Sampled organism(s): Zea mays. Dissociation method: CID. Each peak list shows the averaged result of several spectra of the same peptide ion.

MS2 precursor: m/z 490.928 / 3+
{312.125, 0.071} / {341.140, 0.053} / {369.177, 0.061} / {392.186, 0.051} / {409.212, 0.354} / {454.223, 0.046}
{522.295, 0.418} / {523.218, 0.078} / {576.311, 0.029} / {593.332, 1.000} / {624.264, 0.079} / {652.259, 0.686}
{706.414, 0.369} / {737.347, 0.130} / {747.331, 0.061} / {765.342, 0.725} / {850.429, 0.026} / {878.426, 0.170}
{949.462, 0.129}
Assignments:
b3: 312.125
int. PNE: 341.140
y3-NH3: 392.186
y3: 409.212
int. PNEL: 454.223
y4: 522.295
b5: 523.218
y5-NH3: 576.311
y5: 593.332
a6: 624.264
b6: 652.259
y6: 706.414
a7: 737.347
b7-H2O: 747.331
b7: 765.342
a8: 850.429
b8: 878.426
b9: 949.462
Suggested sequence: SSHPNELIALFSR [confident]
Mods: none; Chemical formula: C65H103N19O20; Calculated mass: 1469.7627 Da; Bond coverage: 7 of 12; From protein: Sucrose synthase 1 (SH-1, P04712); Location: 20-32; Organism: Zea mays